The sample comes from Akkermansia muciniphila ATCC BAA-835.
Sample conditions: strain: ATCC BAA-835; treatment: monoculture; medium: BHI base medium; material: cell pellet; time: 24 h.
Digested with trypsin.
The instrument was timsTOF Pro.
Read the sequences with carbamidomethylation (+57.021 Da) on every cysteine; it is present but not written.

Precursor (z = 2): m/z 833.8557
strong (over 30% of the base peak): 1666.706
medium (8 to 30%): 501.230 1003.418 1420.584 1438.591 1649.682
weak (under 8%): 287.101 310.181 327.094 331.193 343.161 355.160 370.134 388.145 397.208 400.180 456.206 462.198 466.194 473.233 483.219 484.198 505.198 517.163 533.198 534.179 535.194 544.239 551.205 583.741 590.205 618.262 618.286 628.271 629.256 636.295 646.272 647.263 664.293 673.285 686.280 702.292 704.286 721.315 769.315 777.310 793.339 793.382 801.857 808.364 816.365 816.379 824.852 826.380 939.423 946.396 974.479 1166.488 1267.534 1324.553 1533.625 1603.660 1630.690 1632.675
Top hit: IDNGTYGICEM[Oxidation]SYK
Est. probability: 99%
Mods: oxidation on M11
Elemental formula: C70H107N17O26S2
Calculated monoisotopic mass: 1665.7015 Da
Precursor mass error: -2.8 ppm
Cleavages seen: 11 of 13
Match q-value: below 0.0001
Source protein: Transcriptional regulator, TraR/DksA family (Amuc_0096, B2ULP7)
Ions assigned: 310.181 [y2], 397.208 [y3], 544.239 [y4], 673.285 [y5], 946.396 [y7], 1003.418 [y8], 1166.488 [y9], 583.741 [y9 2+], 1267.534 [y10], 1324.553 [y11], 1438.591 [y12], 777.310 [y13 2+], 343.161 [b3], 400.180 [b4], 501.230 [b5], 664.293 [b6], 721.315 [b7], 769.315 [y6-CH4SO], 939.423 [y8-CH4SO], 1420.584 [y12-H2O], 483.219 [b5-H2O], 484.198 [b5-NH3], 646.272 [b6-H2O], 647.263 [b6-NH3], 704.286 [b7-NH3], 816.379 [b8-H2O], 473.233 [a5], 636.295 [a6], 801.857 [parent-CH4SO 2+], 824.852 [parent-H2O 2+], 1666.706 [parent], 287.101 [internal-DNG], 388.145 [internal-DNGT]